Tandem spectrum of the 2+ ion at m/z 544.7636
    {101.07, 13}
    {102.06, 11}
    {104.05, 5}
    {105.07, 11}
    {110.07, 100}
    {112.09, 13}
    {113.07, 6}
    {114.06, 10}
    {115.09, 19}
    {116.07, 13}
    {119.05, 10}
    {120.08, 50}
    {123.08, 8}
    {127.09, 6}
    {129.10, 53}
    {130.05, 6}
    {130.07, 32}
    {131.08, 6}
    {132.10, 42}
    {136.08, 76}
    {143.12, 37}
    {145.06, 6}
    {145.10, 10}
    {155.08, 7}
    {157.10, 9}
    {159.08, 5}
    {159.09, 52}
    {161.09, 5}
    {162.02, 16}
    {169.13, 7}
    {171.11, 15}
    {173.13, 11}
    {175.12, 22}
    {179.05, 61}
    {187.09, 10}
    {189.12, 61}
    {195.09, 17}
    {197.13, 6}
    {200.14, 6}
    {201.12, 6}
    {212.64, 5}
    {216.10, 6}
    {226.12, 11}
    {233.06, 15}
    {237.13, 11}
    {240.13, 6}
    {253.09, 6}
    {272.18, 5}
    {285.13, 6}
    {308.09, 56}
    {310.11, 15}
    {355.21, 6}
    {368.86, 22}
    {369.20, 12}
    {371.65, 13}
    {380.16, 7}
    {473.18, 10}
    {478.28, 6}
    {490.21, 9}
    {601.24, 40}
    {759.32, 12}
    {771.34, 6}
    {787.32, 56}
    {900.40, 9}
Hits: {"GHDYQWIGL": "99%"}
Modified residues: none; Calculated monoisotopic mass: 1087.5087 Da; Intensity explained: 43%; Bond coverage: 7 of 8; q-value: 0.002; Protein: Versican core protein (Vcan, Q62059); Observed mass: 1087.513 Da; Order not shown by the fragments: G1-H2
Fragment ions: 101.07 is immonium Q, 110.07 is immonium H, 132.10 is y1, 136.08 is immonium Y, 159.09 is immonium W, 171.11 is y2-H2O, 189.12 is y2, 195.09 is b2, 310.11 is b3, 473.18 is b4, 601.24 is b5, 759.32 is a6, 787.32 is b6, 900.40 is b7

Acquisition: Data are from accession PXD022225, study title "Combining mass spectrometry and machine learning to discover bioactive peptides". Sampled organism(s): Mus musculus. The sample: material: brain; strain: C57BL/KS; genotype: Lepr db/+; health: lean control; time: age 15 weeks. Protease treatment was omitted before the peptides were measured. Fragmentation mode: HCD.